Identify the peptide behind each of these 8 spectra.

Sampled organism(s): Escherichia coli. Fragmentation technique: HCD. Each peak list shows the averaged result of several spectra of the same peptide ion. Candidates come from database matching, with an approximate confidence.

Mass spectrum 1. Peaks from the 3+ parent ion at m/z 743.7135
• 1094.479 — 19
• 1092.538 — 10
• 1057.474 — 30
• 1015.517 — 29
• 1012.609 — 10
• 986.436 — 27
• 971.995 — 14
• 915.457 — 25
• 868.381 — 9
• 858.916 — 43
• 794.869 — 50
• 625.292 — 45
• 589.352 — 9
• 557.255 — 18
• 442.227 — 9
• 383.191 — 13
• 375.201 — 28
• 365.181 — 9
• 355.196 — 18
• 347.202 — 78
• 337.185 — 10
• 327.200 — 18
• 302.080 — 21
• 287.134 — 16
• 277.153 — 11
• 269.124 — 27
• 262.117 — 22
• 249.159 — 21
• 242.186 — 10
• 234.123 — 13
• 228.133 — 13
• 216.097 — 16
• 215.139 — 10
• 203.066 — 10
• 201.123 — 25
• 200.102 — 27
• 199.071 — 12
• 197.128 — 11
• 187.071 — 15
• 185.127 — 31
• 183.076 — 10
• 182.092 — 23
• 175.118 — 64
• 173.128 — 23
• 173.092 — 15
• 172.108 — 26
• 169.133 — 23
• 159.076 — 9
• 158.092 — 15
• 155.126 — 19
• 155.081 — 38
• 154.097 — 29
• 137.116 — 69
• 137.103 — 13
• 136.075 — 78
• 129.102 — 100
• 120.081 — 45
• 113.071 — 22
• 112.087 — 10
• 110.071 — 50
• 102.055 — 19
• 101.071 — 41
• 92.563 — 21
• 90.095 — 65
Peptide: QASLLKTNYVSRQDYDTAR (confidence 99%)
Annotated peaks:
- a1, 101.071
- R-17 immonium, 112.087
- Y immonium, 136.075
- y1-17, 158.092
- a2, 172.108
- y1, 175.118
- b2-18, 182.092
- b2-17, 183.076
- b2, 200.102
- b3-18, 269.124
- b3, 287.134
- y3, 347.202
- b4-17, 383.191
- y5, 625.292
- y13^2+, 794.869
- y14^2+, 858.916
- y7, 868.381
- y15^2+, 915.457
- y16^2+, 971.995
- y17^2+, 1015.517
- y9-17, 1094.479

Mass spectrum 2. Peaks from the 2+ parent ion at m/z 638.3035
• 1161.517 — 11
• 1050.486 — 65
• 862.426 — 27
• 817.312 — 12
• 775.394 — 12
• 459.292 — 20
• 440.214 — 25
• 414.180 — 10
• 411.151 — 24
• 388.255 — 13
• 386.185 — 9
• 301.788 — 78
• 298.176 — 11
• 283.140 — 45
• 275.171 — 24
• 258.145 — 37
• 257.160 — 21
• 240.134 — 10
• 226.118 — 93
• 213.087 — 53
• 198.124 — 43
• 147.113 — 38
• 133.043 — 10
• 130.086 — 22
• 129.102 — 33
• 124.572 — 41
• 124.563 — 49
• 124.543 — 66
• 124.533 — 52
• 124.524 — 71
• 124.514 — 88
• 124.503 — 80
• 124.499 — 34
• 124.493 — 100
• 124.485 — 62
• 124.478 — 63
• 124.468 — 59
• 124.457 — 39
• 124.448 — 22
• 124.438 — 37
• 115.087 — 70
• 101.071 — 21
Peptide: PQGMSSNDALQK (confidence 99%)
Annotated peaks:
- Q immonium, 101.071
- y1-18, 129.102
- y1-17, 130.086
- y1, 147.113
- a2, 198.124
- b2, 226.118
- y2-18, 257.160
- y2-17, 258.145
- y2, 275.171
- b3, 283.140
- a4, 386.185
- y3, 388.255
- b4, 414.180
- y4, 459.292
- y7, 775.394
- b8, 817.312
- y8, 862.426
- y10, 1050.486
- y11-17, 1161.517

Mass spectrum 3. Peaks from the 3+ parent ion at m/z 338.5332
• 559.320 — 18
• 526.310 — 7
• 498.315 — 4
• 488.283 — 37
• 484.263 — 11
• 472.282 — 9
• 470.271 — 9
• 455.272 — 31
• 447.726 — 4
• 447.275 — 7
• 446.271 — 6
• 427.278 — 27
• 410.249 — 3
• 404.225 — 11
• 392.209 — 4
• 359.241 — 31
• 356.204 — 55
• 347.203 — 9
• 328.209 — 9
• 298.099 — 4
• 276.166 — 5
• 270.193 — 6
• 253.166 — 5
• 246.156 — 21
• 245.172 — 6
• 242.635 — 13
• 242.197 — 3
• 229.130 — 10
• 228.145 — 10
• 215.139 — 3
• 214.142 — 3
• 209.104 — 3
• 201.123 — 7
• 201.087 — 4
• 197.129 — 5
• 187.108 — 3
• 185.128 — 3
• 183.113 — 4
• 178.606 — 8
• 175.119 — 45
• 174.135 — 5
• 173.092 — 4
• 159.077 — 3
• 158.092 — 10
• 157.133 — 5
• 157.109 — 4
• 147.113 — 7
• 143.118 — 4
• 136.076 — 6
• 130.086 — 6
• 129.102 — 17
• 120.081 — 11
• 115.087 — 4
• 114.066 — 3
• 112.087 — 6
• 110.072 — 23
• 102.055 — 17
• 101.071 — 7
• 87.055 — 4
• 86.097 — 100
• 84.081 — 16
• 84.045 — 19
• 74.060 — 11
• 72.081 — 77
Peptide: RAQVAELAR (confidence 99%)
Annotated peaks:
- V immonium, 72.081
- E-18 immonium, 84.045
- L/I immonium, 86.097
- Q immonium, 101.071
- E immonium, 102.055
- R-17 immonium, 112.087
- y1-18, 157.109
- int. LA-28, 157.133
- y1-17, 158.092
- int. AE-28, 173.092
- y1, 175.119
- b3^2+, 178.606
- int. LA, 185.128
- int. AE, 201.087
- b2, 228.145
- y2-17, 229.130
- y2, 246.156
- a3, 328.209
- b3, 356.204
- y3, 359.241
- a4, 427.278
- b4, 455.272
- y4-18, 470.271
- y4, 488.283
- a5, 498.315
- b5, 526.310
- y5, 559.320

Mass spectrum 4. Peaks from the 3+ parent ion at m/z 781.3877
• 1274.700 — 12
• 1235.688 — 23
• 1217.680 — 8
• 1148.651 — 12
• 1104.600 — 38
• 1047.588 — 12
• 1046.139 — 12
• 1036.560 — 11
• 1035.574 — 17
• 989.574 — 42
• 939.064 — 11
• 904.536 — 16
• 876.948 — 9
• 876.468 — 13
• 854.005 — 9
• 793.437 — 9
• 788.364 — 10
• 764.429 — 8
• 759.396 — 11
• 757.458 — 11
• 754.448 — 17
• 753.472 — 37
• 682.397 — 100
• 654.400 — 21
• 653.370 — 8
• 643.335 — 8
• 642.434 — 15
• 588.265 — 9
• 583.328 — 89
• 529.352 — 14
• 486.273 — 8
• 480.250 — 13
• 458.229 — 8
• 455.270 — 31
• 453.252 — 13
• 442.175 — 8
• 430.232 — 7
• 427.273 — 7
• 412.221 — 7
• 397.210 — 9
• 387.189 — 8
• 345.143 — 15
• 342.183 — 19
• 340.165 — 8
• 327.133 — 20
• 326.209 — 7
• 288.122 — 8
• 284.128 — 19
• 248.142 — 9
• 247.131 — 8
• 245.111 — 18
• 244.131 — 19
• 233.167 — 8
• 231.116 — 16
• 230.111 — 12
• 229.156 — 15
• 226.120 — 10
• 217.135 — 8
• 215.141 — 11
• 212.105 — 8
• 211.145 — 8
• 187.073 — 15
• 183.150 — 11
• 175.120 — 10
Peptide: QFN(deam)SITDYHSLMFDLGIIAR (confidence 90%)
Annotated peaks:
- y1, 175.120
- a2, 248.142
- y5, 529.352
- y6, 642.434
- y7, 757.458
- y13-18^2+, 759.396
- y15^2+, 876.468
- y8, 904.536
- y9, 1035.574
- y9 M+1, 1036.560
- y10, 1148.651
- y11-18, 1217.680
- y11, 1235.688

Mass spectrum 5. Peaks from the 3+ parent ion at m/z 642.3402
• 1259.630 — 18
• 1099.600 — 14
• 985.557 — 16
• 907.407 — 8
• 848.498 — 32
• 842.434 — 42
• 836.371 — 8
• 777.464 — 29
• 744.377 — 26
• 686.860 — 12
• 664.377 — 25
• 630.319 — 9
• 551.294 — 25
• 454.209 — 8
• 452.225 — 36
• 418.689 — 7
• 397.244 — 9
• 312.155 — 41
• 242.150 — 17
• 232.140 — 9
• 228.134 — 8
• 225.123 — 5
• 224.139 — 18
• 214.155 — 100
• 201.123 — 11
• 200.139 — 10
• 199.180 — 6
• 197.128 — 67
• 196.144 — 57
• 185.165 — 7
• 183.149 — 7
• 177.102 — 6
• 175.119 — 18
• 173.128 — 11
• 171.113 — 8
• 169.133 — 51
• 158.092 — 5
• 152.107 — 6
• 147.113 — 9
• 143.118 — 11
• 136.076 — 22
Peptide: QIPVDIC(cam)NHALLVGYGR (confidence 99%)
Annotated peaks:
- Y immonium, 136.076
- y1-17, 158.092
- int. PV-28, 169.133
- y1, 175.119
- int. PV, 197.128
- a2, 214.155
- b2-18, 224.139
- b2-17, 225.123
- y2, 232.140
- b2, 242.150
- int. PVD, 312.155
- y4, 452.225
- y5, 551.294
- y11^2+, 630.319
- y6, 664.377
- y12^2+, 686.860
- y13^2+, 744.377
- y7, 777.464
- y15^2+, 842.434
- y8, 848.498
- y9, 985.557
- y10, 1099.600
- y11, 1259.630

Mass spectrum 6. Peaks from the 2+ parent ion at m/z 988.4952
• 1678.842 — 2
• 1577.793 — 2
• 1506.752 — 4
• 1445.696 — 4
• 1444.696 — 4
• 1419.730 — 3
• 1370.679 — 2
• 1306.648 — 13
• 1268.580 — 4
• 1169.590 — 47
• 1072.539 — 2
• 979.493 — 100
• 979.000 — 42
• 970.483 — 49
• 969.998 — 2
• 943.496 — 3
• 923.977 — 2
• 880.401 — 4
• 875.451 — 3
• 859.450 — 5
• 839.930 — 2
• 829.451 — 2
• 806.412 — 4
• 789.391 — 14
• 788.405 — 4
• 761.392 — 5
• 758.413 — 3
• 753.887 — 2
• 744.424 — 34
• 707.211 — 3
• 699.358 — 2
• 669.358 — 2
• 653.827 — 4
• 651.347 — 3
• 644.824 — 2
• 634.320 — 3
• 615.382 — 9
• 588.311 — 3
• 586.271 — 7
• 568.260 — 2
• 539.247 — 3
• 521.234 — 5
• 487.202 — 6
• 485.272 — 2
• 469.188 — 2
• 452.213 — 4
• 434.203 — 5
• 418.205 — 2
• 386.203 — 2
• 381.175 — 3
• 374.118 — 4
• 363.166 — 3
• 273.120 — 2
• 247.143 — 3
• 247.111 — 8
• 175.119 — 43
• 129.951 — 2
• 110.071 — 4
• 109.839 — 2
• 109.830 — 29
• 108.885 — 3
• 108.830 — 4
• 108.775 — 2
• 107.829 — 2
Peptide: Q(deam)PATASLHPENAGIAVNER (confidence 99%)
Annotated peaks:
- H immonium, 110.071
- y1, 175.119
- b4-18, 381.175
- y3, 418.205
- b5-18, 452.213
- b6-18, 539.247
- y5, 588.311
- y12-18^2+, 644.824
- y12^2+, 653.827
- y14^2+, 753.887
- y7, 758.413
- y8, 829.451
- y16^2+, 839.930
- y17^2+, 875.451
- y18^2+, 923.977
- y9, 943.496
- p-18^2+, 979.493
- y10, 1072.539
- y11, 1169.590
- y12, 1306.648
- b14-18, 1370.679
- y13, 1419.730
- y14, 1506.752
- y15, 1577.793
- y16, 1678.842

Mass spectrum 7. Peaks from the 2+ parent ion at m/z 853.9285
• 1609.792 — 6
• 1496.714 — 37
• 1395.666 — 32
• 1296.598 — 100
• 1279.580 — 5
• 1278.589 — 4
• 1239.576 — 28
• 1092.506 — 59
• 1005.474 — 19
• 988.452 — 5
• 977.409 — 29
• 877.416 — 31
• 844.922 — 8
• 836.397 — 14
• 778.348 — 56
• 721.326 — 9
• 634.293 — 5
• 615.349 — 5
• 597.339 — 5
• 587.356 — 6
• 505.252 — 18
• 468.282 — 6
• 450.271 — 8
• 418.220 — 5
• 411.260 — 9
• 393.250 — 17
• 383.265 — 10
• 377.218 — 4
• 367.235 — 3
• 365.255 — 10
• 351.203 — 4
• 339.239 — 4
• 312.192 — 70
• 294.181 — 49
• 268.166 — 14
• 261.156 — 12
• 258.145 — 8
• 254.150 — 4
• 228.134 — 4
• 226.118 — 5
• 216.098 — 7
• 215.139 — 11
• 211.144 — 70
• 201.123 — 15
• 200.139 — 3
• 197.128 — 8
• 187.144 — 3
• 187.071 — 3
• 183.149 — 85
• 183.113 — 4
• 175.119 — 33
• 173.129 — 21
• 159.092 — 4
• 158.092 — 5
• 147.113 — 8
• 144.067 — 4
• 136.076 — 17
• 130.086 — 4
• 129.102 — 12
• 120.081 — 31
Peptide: PLTVGFSQVGSESGWR (confidence 99%)
Annotated peaks:
- F immonium, 120.081
- y1-17, 158.092
- W immonium, 159.092
- int. TV-28, 173.129
- y1, 175.119
- int. TV-18, 183.113
- a2, 183.149
- int. LT-28, 187.144
- int. LT-18, 197.128
- int. QV-28, 200.139
- int. TV, 201.123
- b2, 211.144
- int. LT, 215.139
- int. SQ, 216.098
- int. QV, 228.134
- int. TVG, 258.145
- b3-18, 294.181
- b3, 312.192
- a4, 383.265
- b4-18, 393.250
- b4, 411.260
- y3, 418.220
- b5-18, 450.271
- b5, 468.282
- y4, 505.252
- a6, 587.356
- b6-18, 597.339
- b6, 615.349
- y5, 634.293
- y6, 721.326
- y7, 778.348
- p-18^2+, 844.922
- y8, 877.416
- y9-17, 988.452
- y9, 1005.474
- y10, 1092.506
- y11, 1239.576
- y12-18, 1278.589
- y12-17, 1279.580
- y12, 1296.598
- y13, 1395.666
- y14, 1496.714
- y15, 1609.792

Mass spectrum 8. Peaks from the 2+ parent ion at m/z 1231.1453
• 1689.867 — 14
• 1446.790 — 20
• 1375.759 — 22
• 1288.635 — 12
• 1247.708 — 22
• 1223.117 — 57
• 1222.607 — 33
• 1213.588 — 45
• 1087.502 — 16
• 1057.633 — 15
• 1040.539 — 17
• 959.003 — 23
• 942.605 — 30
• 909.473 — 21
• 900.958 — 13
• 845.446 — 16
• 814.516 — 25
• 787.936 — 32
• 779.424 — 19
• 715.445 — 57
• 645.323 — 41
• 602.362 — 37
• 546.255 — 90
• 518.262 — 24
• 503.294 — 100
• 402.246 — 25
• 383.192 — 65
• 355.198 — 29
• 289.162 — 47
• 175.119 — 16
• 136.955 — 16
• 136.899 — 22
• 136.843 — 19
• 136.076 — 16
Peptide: QTGVYVQDQAQWDKVLVTLGGR (confidence 90%)
Annotated peaks:
- Y immonium, 136.076
- y1, 175.119
- y3, 289.162
- y4, 402.246
- y5, 503.294
- y6, 602.362
- y7, 715.445
- y8, 814.516
- y9, 942.605
- y10, 1057.633